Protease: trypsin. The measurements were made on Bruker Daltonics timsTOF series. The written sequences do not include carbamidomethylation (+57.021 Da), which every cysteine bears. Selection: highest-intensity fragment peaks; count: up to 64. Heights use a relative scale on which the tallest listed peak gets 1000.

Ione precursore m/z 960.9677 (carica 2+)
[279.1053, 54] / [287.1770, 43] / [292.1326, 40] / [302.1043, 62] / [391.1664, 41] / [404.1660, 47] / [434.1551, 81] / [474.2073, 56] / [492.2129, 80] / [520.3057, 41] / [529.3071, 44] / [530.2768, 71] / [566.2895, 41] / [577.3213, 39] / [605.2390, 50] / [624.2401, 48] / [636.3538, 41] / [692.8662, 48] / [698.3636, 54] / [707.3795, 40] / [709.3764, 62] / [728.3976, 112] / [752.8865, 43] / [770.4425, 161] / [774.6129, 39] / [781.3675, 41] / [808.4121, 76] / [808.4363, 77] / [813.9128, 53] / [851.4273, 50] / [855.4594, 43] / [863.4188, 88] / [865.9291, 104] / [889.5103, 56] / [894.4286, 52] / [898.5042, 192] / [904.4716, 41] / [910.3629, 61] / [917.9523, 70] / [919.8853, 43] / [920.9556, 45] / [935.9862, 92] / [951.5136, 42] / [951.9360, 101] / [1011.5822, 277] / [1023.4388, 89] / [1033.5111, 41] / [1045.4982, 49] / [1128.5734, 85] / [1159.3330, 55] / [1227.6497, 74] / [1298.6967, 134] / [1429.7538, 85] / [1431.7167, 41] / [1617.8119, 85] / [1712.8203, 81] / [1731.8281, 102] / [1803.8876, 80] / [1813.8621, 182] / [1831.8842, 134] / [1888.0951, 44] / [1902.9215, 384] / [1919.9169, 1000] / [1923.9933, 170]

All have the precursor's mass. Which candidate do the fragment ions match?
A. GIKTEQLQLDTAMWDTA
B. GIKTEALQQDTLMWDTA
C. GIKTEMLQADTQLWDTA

GIKTEQLQLDTAMWDTA, choice A. How many b and y ions does each candidate match? 13 for A, 7 for B and 6 for C.

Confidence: very strong, 99%
Interpreted peaks: 1011.58 b9; 898.50 b8; 1813.86 b16-H2O; 770.44 b7; 1298.70 b12; 1831.88 b16; 865.93 b15^2; 1023.44 y9; 1429.75 b13; 1712.82 b15-H2O; 492.21 y4; 1803.89 a16; 808.41 b14^2; 1227.65 b11; 910.36 y8; 474.21 y4-H2O; 605.24 y5-H2O; 529.31 b5